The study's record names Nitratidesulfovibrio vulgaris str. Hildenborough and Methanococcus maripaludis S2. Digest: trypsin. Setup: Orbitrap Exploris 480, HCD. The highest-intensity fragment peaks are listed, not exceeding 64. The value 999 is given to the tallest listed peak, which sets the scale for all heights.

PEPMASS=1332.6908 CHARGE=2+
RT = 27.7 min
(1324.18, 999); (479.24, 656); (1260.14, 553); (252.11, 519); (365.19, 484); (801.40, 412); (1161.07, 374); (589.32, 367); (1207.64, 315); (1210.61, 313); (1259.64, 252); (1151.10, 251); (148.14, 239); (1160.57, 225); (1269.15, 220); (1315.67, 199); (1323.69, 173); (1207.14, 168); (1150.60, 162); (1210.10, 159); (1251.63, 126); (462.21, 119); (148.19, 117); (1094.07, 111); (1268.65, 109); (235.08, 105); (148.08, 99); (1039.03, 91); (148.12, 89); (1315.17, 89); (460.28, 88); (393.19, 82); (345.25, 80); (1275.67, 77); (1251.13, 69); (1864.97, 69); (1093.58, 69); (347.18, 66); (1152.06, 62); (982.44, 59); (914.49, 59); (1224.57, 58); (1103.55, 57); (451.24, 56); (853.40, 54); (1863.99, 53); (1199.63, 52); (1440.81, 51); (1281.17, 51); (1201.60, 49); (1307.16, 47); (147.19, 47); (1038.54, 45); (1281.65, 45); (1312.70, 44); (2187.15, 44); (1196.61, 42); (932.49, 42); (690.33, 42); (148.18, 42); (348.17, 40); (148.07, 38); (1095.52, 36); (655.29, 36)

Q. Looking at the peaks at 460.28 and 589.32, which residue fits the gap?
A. The gap comes to 129.04. The residue that fits is glutamate (E), residue mass 129.04.

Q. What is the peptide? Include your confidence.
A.
1. NHLNPNYELEKLREIPDEDVVK (99%)

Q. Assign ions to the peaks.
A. y3 (345.25), y4 (460.28), y5 (589.32), y7 (801.40), y8 (914.49), y10 (1199.63), y12 (1440.81), y18²⁺ (1093.58), y19²⁺ (1150.60), y20²⁺ (1207.14), y21²⁺ (1275.67), b2 (252.11), b3 (365.19), b4 (479.24), b6 (690.33), b7 (853.40), b8 (982.44), b9 (1095.52), b10 (1224.57), b15 (1863.99), b15²⁺ (932.49), b17²⁺ (1038.54), b19²⁺ (1160.57), b20²⁺ (1210.10), b21²⁺ (1259.64), b2-NH3 (235.08), b3-H2O (347.18), b3-NH3 (348.17), b4-NH3 (462.21), b19-NH3²⁺ (1152.06), b20-NH3²⁺ (1201.60), b21-NH3²⁺ (1251.13), a4 (451.24), precursor-H2O²⁺ (1323.69), precursor-NH3²⁺ (1324.18), int(PDEDVV) (655.29), y18²⁺+i (1094.07), y19²⁺+i (1151.10), b19²⁺+i (1161.07), y20²⁺+i (1207.64), b20²⁺+i (1210.61), b21-NH3²⁺+i (1251.63), b21²⁺+i (1260.14)

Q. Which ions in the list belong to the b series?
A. b2, b3, b4, b6, b7, b8, b9, b10, b15, b17, b19, b20 and b21.

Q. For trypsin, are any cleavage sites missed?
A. The number of missed sites is 2: after K11 and R13.